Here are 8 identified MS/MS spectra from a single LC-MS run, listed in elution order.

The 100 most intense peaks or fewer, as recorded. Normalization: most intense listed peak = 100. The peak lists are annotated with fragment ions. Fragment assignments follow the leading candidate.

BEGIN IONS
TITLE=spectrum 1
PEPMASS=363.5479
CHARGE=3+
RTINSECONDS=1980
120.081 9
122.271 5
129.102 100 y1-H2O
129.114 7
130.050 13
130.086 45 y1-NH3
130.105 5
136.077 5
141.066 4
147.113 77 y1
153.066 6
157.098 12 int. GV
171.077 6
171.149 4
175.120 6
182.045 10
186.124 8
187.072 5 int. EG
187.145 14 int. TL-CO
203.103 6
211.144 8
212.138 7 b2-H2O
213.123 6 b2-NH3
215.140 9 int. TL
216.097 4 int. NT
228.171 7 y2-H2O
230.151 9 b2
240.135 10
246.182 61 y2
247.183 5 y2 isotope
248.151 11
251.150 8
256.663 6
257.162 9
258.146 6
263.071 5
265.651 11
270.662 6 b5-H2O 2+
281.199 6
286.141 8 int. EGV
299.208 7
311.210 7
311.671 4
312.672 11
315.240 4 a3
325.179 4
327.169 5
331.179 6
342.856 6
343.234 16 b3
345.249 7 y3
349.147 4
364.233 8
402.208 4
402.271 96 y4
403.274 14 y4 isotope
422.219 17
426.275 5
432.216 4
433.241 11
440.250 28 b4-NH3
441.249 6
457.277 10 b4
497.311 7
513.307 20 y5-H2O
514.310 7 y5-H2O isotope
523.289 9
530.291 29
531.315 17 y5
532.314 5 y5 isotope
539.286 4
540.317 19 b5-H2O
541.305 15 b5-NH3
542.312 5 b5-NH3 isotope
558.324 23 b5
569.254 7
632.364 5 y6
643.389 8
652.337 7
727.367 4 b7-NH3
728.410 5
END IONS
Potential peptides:
  KTLNTEGVVK (confidence 0.99)
Calculated monoisotopic mass: 1087.6237 Da
Cleavages seen: 8 of 9
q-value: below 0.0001
Protein match: Coagulation factor XIII A chain (F13a1, Q8BH61)
Organism: Mus musculus
Residues the ladder does not order: K1-T2

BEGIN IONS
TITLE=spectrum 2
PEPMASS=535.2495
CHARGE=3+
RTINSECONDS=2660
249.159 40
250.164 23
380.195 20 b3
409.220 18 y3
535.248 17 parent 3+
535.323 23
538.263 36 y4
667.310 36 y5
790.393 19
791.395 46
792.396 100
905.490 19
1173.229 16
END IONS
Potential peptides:
  IEHVDQNTEEFSR (confidence 0.90)
Calculated monoisotopic mass: 1602.7274 Da
Cleavages seen: 4 of 12
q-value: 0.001
Protein match: Protein mono-ADP-ribosyltransferase PARP4 (Parp4, E9PYK3)
Organism: Mus musculus
Residues the ladder does not order: I1-H3, V4-T8, F11-R13

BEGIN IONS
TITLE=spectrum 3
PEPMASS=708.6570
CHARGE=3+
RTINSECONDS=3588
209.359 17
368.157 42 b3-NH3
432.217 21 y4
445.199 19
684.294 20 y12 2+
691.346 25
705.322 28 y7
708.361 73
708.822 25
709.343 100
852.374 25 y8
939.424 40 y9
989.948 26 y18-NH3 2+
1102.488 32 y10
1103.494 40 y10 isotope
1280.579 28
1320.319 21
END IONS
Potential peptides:
  QQQMVAAHQYSFASDGEAR (confidence 0.90)
Calculated monoisotopic mass: 2122.9491 Da
Cleavages seen: 6 of 18
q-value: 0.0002
Protein match: Tensin-3 (Tns3, Q5SSZ5)
Organism: Mus musculus
Residues the ladder does not order: Q1-A7, H8-Q9, A13-D15, G16-R19

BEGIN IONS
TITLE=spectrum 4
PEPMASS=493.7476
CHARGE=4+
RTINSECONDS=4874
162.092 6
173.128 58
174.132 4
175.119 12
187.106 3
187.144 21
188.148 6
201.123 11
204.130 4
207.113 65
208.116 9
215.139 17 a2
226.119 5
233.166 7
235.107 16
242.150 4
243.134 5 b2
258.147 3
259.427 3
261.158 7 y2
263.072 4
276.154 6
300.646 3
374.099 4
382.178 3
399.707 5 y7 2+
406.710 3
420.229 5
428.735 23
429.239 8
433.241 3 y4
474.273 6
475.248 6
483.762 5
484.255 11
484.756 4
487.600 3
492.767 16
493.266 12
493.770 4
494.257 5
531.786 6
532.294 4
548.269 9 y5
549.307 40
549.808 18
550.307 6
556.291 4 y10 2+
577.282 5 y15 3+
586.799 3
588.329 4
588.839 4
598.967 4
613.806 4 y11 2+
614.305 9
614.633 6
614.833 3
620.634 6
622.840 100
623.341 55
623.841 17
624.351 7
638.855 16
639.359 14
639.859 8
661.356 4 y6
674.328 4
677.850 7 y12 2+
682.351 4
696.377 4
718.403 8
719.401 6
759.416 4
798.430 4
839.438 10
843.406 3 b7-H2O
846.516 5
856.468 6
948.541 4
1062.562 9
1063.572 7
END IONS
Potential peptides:
  LEM(+15.99)DLKDLEAHIDTANK (confidence 0.90)
Calculated monoisotopic mass: 1970.9619 Da
Cleavages seen: 9 of 16
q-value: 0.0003
Protein match: Myosin-9 (Myh9, Q8VDD5)
Organism: Mus musculus
Residues the ladder does not order: L1-E2, M3-L5, L8-A10, T14-A15, N16-K17

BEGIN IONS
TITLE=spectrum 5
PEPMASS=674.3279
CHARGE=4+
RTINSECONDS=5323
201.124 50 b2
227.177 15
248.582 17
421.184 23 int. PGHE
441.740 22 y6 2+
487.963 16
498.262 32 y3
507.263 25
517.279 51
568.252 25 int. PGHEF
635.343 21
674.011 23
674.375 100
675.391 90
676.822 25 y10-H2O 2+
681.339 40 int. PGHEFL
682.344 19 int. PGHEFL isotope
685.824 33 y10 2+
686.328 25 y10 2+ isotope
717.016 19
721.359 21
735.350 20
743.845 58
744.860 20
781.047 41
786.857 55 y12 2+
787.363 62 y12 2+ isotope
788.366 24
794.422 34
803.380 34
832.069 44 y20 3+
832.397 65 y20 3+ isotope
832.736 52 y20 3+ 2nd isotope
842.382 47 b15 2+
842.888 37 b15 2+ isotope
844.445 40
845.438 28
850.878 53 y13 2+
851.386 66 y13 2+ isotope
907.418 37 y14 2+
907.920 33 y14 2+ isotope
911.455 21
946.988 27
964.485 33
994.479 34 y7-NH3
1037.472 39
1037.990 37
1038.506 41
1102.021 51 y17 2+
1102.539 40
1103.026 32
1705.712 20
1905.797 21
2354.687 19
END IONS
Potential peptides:
  TVPGHEFLLQSDEETELRDWHR (confidence 0.90)
Calculated monoisotopic mass: 2693.2834 Da
Cleavages seen: 9 of 21
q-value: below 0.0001
Protein match: ArhGAP9 (Arhgap9, Q1HDU4)
Organism: Mus musculus
Residues the ladder does not order: T1-V2, P3-H5, E6-L8, S11-D12, E13-T15, L17-D19, W20-R22

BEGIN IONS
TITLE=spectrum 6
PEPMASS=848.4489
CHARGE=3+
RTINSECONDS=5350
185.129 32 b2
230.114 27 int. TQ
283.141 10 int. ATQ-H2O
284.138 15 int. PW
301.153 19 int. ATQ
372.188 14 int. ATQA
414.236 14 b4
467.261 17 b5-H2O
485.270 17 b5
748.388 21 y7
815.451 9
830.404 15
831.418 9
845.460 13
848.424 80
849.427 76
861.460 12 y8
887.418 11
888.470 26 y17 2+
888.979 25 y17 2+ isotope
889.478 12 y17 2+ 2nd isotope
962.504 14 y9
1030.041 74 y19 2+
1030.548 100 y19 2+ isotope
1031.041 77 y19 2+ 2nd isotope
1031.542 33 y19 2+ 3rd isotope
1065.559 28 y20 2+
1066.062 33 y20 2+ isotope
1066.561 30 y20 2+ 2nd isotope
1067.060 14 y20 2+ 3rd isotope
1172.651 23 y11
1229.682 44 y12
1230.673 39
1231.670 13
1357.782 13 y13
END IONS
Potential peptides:
  LATQAPWSTTEKGPLTISAQESVK (confidence 0.90)
Calculated monoisotopic mass: 2542.3279 Da
Cleavages seen: 10 of 23
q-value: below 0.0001
Protein match: Intersectin-1 (Itsn1, Q9Z0R4)
Organism: Mus musculus
Residues the ladder does not order: L1-A2, T3-Q4, P6-W7, S8-E11, P14-L15, S18-K24

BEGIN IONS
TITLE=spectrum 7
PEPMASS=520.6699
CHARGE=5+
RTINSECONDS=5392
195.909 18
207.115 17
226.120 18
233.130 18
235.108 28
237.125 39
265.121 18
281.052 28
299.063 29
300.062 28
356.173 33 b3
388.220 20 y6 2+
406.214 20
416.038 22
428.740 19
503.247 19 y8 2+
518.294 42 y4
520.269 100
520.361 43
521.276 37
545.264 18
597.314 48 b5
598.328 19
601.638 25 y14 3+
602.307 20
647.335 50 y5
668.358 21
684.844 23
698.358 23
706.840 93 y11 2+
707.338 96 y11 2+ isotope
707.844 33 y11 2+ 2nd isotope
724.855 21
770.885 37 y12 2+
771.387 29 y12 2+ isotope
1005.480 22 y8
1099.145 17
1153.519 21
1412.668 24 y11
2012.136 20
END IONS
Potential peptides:
  FAHIQVTYVKPYFDDKELTER (confidence 0.90)
Calculated monoisotopic mass: 2598.3118 Da
Cleavages seen: 9 of 20
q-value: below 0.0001
Protein match: Dedicator of cytokinesis protein 11 (Dock11, A2AF47)
Organism: Mus musculus
Residues the ladder does not order: F1-H3, I4-Q5, V6-T7, Y8-V9, P11-F13, L18-R21

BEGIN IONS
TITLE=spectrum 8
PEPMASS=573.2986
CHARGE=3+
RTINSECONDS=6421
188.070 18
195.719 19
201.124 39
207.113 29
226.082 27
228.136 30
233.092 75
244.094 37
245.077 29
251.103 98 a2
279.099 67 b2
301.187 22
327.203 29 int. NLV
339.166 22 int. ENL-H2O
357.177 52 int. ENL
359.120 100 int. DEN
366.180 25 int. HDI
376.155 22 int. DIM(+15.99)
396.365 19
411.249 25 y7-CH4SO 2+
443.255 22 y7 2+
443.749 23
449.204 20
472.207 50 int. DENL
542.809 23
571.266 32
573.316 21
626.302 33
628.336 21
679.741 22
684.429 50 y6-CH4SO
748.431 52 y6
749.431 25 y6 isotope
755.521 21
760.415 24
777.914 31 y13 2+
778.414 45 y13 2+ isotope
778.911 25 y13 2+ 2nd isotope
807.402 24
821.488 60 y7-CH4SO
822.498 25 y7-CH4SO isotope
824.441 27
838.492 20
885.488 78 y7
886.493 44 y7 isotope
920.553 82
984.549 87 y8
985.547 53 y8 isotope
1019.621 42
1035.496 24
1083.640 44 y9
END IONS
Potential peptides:
  YDENLVVHDIM(+15.99)LLK (confidence 0.90)
Calculated monoisotopic mass: 1716.8757 Da
Cleavages seen: 6 of 13
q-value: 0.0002
Protein match: Chymase (Cma1, P21844)
Organism: Mus musculus
Residues the ladder does not order: E3-L5, D9-K14

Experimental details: Sample from Mus musculus. The enzyme used for digestion was trypsin. MS/MS on Orbitrap Exploris 480, fragmentation by HCD.